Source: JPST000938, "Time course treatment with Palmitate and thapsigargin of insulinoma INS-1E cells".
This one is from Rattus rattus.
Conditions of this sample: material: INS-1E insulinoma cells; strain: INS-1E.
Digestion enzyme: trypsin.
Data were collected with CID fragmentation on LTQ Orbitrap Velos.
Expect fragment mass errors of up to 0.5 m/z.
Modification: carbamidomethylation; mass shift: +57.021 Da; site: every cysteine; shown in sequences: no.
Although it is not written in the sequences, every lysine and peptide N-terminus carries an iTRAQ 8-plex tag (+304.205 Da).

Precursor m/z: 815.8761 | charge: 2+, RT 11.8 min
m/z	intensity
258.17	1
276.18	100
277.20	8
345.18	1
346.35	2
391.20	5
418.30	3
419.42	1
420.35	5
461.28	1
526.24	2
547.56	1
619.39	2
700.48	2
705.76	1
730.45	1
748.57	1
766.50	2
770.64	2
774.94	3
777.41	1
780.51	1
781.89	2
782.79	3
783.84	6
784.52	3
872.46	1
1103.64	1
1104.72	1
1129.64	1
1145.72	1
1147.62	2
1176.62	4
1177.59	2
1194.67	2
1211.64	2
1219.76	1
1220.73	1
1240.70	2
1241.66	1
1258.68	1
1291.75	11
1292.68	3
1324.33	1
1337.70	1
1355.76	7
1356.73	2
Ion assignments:
276.18 y2
391.20 y3
619.39 y5
420.35 b1
1240.70 b7
1355.76 b8
1194.67 y9-NH3
1241.66 b7 isotope
1356.73 b8 isotope
Leading candidate: DCM[Oxidation]RELDDTR, probability 0.99
PTMs: oxidation on M3
Molecular formula: C56[13C]7H107N20[15N]O25S2
Calculated monoisotopic mass: 1629.7394 Da
Matched intensity: 60%
Bond coverage: 4 of 9
Neutral mass: 1629.738 Da
Order taken from the database: C2-E5, L6-D7, T9-R10